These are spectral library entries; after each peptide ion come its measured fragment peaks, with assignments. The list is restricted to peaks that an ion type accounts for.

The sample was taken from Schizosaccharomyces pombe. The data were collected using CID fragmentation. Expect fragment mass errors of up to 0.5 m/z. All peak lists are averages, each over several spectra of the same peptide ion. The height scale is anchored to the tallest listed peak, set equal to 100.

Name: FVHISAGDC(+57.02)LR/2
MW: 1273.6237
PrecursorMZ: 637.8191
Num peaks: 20
366.3 9 b3-H2O
384.3 30 b3
385.3 5 b3 M+1
448.3 12 y3
469.3 9 a4
497.4 17 b4
514.8 75 y9(2+)
563.3 4 y4
564.5 5 y10(2+)
566.2 6 b5-H2O
620.2 65 y5
628.6 45 p-H2O(2+)
655.4 8 b6
691.3 19 y6
692.4 7 y6 M+1
778.3 100 y7
779.4 26 y7 M+1
827.3 6 b8
891.4 38 y8
892.3 11 y8 M+1
Confidence: very high

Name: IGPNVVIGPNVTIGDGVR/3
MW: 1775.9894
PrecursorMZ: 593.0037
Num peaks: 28
331.3 5 y3
359.2 5 y7(2+)
446.3 11 y4
464.3 6 b5-NH3
481.3 18 b5
503.3 88 y5
504.3 11 y5 M+1
514.4 7 y10(2+)
530.8 38 b11(2+)
533.9 9 y11-H2O(2+)
542.9 45 y11(2+)
580.3 20 b6
581.4 37 b12(2+)
616.3 22 y6
628.9 100 b13-H2O(2+)
637.9 29 b13(2+)
648.9 38 y13(2+)
666.4 13 b14(2+)
676.4 4 b7-NH3
693.4 33 b7
694.4 5 b7 M+1
717.4 24 y7
718.4 8 y7 M+1
750.4 5 b8
752.4 6 b16(2+)
801.9 11 b17(2+)
1060.6 8 b11
1161.7 6 b12
Confidence: very high

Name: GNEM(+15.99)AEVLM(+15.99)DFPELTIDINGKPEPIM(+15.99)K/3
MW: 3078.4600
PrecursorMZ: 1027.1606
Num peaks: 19
648.2 4 b6
730.2 9 y6 or b7-NH3
736.3 2 y13(2+)
747.3 7 b7
843.4 5 b8-NH3
860.4 2 b8
906.2 21 y16(2+)
927.3 15 y24(3+)
979.7 18 y17(2+)
1007.3 3 b9
1110.8 54 y19(2+)
1111.5 9 b20(2+)
1122.4 2 b10
1142.6 2 y10
1167.3 100 y20(2+)
1216.8 49 y21(2+)
1269.4 4 b11
1281.4 31 y22(2+)
1316.8 23 y23(2+)
Confidence: very high

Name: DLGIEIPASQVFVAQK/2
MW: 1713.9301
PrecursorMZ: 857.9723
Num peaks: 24
510.3 6 b5-H2O
528.3 9 b5
592.4 5 y5
594.4 3 y11(2+)
623.3 6 b6-H2O
641.3 33 b6
642.4 4 b6 M+1
691.4 4 y6
800.5 3 y15(2+)
819.4 3 y7
849.1 10 p-H2O(2+)
906.5 3 y8
1024.6 3 b10
1074.5 100 y10
1075.6 18 y10 M+1
1123.5 3 b11
1187.6 12 y11
1270.6 5 b12
1316.7 13 y12
1317.7 6 y12 M+1
1369.6 11 b13
1370.7 4 b13 M+1
1440.7 3 b14
1568.7 4 b15
Confidence: very high

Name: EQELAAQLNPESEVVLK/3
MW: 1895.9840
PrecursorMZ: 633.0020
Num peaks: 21
450.8 67 y8(2+)
482.3 27 b4-H2O
508.1 40 y9(2+)
553.3 67 b5-H2O
554.2 18 b5-H2O M+1
564.4 19 y10(2+)
571.3 17 b5
624.2 97 b6-H2O
642.2 14 b6
663.8 45 y12(2+)
674.5 13 y6
699.4 22 y13(2+)
770.3 38 b7
803.6 18 y7
819.7 17 b15(2+)
883.5 10 b8
900.5 100 y8
901.4 45 y8 M+1
997.6 31 b9
1014.6 39 y9
1015.5 14 y9 M+1
Confidence: very high